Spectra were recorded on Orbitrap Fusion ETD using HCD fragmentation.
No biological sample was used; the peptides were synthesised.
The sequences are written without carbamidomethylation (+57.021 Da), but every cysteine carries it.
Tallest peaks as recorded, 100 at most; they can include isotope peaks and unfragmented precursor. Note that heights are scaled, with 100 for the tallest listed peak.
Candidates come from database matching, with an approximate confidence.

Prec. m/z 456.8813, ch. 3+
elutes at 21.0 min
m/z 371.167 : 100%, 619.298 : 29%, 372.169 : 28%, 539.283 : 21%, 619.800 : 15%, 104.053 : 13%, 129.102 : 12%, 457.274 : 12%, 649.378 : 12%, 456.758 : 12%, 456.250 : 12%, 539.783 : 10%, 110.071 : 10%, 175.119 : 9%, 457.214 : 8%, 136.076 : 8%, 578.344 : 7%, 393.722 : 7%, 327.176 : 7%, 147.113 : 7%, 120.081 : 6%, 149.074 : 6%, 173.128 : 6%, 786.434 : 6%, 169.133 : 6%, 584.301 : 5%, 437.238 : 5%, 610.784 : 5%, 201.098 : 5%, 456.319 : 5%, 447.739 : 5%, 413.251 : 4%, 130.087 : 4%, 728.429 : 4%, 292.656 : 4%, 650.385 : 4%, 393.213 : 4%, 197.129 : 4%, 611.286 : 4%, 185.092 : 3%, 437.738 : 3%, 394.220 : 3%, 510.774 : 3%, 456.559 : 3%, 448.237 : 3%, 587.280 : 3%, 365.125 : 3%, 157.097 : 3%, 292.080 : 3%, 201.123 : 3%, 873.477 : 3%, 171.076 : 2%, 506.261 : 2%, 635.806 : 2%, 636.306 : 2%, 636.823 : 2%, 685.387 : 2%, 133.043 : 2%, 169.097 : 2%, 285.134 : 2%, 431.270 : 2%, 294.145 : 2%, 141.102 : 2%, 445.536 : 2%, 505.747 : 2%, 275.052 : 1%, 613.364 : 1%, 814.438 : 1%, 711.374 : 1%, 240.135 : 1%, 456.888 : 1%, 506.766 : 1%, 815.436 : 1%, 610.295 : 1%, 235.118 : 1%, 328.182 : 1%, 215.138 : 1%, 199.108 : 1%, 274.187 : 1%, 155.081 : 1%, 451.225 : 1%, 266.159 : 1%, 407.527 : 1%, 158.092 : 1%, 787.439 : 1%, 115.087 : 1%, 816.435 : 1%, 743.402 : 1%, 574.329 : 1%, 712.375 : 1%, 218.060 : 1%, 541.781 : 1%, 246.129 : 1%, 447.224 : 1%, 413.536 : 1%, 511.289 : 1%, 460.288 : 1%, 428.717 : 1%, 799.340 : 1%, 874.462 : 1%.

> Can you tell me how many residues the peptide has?
It contains 11 residues.

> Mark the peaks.
  175.119 y(1)+
  431.270 y(3)+
  578.344 y(4)+
  649.378 y(5)+
  786.434 y(6)+
  393.722 y(6)++
  873.477 y(7)+
  437.238 y(7)++
  510.774 y(8)++
  539.283 y(9)++
  619.298 y(10)++
  292.080 b(2)+
  158.092 y(1)-NH3+
  610.295 y(10)-H2O++
  610.784 y(10)-NH3++
  456.888 prec+++
  365.125 int. CGF
  372.169 int. FSH
  104.053 Imm-M
  110.071 Imm-H
  120.081 Imm-F
  133.043 Imm-C(cam)
  394.220 y(6)++ 13C
  437.738 y(7)++ 13C
  539.783 y(9)++ 13C
  611.286 y(10)-NH3++ 13C
  619.800 y(10)++ 13C
  650.385 y(5)+ 13C
  787.439 y(6)+ 13C

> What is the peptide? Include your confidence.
{"MCGFSHAFQKR": 0.99}

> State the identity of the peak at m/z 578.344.
The peak at m/z 578.344 belongs to y(4)+, i.e. the last 4 residues (FQKR), charge 1+.